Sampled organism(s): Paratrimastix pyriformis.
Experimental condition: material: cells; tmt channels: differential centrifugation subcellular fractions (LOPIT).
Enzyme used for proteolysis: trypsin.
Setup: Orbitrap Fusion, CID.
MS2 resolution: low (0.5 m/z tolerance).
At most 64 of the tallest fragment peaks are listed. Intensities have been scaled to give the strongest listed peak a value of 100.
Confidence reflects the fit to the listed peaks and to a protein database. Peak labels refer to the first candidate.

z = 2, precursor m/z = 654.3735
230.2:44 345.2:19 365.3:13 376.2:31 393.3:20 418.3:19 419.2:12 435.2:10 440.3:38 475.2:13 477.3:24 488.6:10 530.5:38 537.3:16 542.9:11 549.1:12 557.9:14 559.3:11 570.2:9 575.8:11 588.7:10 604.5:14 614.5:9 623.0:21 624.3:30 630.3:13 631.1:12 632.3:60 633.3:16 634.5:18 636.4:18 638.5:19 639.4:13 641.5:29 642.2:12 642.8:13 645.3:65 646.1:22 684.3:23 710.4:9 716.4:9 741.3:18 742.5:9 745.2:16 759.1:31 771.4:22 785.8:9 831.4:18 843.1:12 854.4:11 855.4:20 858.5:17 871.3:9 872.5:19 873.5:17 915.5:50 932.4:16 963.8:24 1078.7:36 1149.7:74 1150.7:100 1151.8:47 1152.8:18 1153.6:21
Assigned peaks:
376.2  y1
477.3  y2
624.3  y3
771.4  y4
858.5  y5
915.5  y6
393.3  b1
537.3  b3
684.3  b4
831.4  b5
932.4  b6
365.3  a1
645.3  p-H2O++
Assignment: (+229.16)-YGSFFTK(+229.16)
ID confidence: 99%
Molecular formula: C58[13C]8H96N10[15N]2O15; Monoisotopic mass: 1306.7327 Da; Error: -0.2 ppm; Matched intensity: 24%; Bonds covered: 6 of 6; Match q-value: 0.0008; Protein match: Epidermal growth factor receptor substrate 15 (PAPYR_9630, A0ABQ8U7U6); Position in protein: 125-131; Species: Paratrimastix pyriformis; Residues whose order the peaks leave open: none